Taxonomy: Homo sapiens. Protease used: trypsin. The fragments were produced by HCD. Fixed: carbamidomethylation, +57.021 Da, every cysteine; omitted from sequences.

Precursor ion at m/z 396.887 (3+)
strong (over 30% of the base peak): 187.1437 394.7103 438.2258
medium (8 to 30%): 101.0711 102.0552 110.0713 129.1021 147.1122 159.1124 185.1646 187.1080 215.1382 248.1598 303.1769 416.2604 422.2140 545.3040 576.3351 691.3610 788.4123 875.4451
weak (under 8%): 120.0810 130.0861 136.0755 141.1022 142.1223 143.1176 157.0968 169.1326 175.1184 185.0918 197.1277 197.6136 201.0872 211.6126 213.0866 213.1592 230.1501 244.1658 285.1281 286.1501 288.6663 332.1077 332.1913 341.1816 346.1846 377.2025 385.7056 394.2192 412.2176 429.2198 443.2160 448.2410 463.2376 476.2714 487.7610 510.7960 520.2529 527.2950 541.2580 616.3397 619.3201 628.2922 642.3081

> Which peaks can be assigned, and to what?
ion	m/z
y1	147.1122
y2	248.1598
y3	377.2025
y4	448.2410
y5	576.3351
y6	691.3610
y6^2	346.1846
y7	788.4123
y7^2	394.7103
y8	875.4451
y8^2	438.2258
y9^2	487.7610
b2	215.1382
y1-H2O	129.1021
y1-NH3	130.0861
y2-H2O	230.1501
y7-H2O^2	385.7056
y8-H2O^2	429.2198
b2-H2O	197.1277
a2	187.1437
internal SP-CO	157.0968
internal VS-CO	159.1124
internal SP	185.0918
internal LV-CO	185.1646
internal VS	187.1080
internal AE	201.0872
internal PN[Deamidated]	213.0866
internal LV	213.1592
internal PN[Deamidated]K	341.1816
internal PN[Deamidated]KA	412.2176
internal PN[Deamidated]KAE	541.2580
internal PN[Deamidated]KAET	642.3081
imm. E	102.0552

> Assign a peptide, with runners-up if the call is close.
TLVSPN[Deamidated]KAETK (confidence 99%)

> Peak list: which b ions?
b2.

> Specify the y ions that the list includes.
y1, y2, y3, y4, y5, y6, y7, y8 and y9.